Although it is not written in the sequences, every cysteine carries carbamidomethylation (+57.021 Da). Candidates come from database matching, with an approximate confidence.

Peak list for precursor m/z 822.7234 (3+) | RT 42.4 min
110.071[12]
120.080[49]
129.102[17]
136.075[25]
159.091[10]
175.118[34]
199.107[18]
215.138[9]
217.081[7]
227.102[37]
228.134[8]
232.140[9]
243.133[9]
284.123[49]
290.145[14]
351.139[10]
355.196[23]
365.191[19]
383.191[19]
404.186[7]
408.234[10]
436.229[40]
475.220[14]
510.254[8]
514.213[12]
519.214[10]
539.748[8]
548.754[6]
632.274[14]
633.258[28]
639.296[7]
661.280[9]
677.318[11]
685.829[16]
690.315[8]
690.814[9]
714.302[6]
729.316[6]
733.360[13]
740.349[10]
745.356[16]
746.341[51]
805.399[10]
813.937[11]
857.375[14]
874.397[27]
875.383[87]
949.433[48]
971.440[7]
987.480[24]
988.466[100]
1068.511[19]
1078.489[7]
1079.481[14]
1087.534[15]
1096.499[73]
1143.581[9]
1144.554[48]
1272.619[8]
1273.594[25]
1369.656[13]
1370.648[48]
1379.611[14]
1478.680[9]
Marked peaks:
imm. H	110.07
imm. F	120.08
y1	175.12
int PE-CO	199.11
int IE-CO	215.14
int TD	217.08
int PE	227.10
b2	228.13
int IE	243.13
int PEG	284.12
y2	290.15
b3	365.19
int PEGV	383.19
y3	404.19
a4	408.23
b4	436.23
b9(2+)	475.22
int PEATD	514.21
y4	519.21
b10-H2O(2+)	539.75
b10(2+)	548.75
y5	633.26
int PEATDF	661.28
y12-NH3(2+)	677.32
y12(2+)	685.83
b13(2+)	690.32
b13(2+) M+1	690.81
y6-NH3	729.32
b7	733.36
y6	746.34
y7-H2O	857.38
y7	875.38
b9	949.43
y8-NH3	971.44
y8	988.47
a10	1068.51
b10-H2O	1078.49
b10-NH3	1079.48
y9	1087.53
b10	1096.50
y10	1144.55
y11	1273.59
y12	1370.65
b13	1379.61
b14	1478.68
Putative peptide: LNHAPEATDFPEGVIELNN[+0.9840]NDR (0.80) or LNHAPEATDFPEGVIELNNN[+0.9840]DR (0.15)
Same sequence; the site is what is uncertain.
Neutral mass: 2465.148 Da

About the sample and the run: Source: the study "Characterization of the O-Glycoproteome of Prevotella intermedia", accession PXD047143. The sample was taken from Prevotella intermedia ATCC 25611 = DSM 20706. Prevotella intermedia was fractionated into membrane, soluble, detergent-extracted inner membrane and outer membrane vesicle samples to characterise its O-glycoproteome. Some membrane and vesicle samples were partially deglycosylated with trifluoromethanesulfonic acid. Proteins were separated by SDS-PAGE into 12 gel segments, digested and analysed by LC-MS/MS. The proteins were cleaved with trypsin. Note that the instrument was Orbitrap Fusion Lumos.